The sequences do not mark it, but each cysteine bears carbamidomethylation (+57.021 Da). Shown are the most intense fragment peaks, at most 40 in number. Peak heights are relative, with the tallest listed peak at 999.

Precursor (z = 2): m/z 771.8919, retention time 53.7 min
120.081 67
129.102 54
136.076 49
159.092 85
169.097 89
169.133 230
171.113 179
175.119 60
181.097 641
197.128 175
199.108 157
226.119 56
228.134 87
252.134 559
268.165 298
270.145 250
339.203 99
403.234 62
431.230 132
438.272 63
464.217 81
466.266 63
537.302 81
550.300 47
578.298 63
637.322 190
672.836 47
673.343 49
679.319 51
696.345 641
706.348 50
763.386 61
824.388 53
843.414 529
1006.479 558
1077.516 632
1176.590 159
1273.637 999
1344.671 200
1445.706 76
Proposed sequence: PTAPVAYFPYFNR (confidence 99%)
Calculated monoisotopic mass: 1541.7667 Da
Bond coverage: 8 of 12
Organism: Homo sapiens
Neutral mass: 1541.769 Da
Order not shown by the fragments: P1-T2, P9-N12
Identified fragments: 175.119 is y1, 696.345 is y5, 843.414 is y6, 1006.479 is y7, 1077.516 is y8, 1176.590 is y9, 1273.637 is y10, 637.322 is y10^2+, 1344.671 is y11, 672.836 is y11^2+, 199.108 is b2, 270.145 is b3, 466.266 is b5, 537.302 is b6, 679.319 is y5-NH3, 181.097 is b2-H2O, 252.134 is b3-H2O, 171.113 is a2, 438.272 is a5, 169.097 is AP internal, 169.133 is PV-CO internal, 197.128 is PV internal, 268.165 is APV internal, 339.203 is APVA internal, 431.230 is PVAY internal, 578.298 is PVAYF internal, 120.081 is imm F, 136.076 is imm Y, 673.343 is y11^2+ M+1

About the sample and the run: Sample source (organism): Homo sapiens. Fragmentation used: HCD.